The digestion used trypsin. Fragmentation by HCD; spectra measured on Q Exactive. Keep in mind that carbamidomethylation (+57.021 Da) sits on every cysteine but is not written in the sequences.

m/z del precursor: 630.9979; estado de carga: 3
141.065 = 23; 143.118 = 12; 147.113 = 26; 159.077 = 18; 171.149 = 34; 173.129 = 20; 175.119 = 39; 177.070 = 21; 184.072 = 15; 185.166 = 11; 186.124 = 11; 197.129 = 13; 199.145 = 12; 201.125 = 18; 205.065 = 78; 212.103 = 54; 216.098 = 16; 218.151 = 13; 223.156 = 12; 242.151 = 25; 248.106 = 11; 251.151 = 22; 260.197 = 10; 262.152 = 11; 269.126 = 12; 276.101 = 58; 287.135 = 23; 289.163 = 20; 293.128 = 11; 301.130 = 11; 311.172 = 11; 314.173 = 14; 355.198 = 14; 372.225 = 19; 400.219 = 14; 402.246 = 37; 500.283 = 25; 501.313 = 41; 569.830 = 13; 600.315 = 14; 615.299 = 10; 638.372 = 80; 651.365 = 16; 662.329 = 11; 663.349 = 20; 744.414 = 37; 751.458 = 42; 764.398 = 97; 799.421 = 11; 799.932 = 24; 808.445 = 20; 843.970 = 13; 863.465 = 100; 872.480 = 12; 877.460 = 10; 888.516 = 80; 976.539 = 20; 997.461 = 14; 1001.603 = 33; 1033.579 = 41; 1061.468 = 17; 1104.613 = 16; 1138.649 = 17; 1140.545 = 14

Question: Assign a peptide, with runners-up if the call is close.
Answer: M[Oxidation]GAQSVYHLHIHVLGGR (near certain, 99%)

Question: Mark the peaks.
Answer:
141.065,b2-CH4SO+
175.119,y1+
177.070,a2+
205.065,b2+
212.103,b3-CH4SO+
216.098,internal-QS
223.156,internal-HL-CO
248.106,a3+
251.151,internal-HL
276.101,b3+
289.163,y3+
301.130,internal-YH
311.172,y6-NH3++
402.246,y4+
501.313,y5+
569.830,y10++
638.372,y6+
651.365,y11++
744.414,y13++
751.458,y7+
799.932,y14-NH3++
808.445,y14++
843.970,y15++
863.465,y16-H2O++
872.480,y16++
888.516,y8+
1001.603,y9+
1138.649,y10+
Likely co-fragmented peptide: ASAGLVTCGSVLK, charge 2, m/z 631.84; its peaks: y1+ 147.113, b2+ 159.077, y2+ 260.197, b4+ 287.135, b5+ 400.219, y6+ 663.349, y7+ 764.398, y11+ 1104.613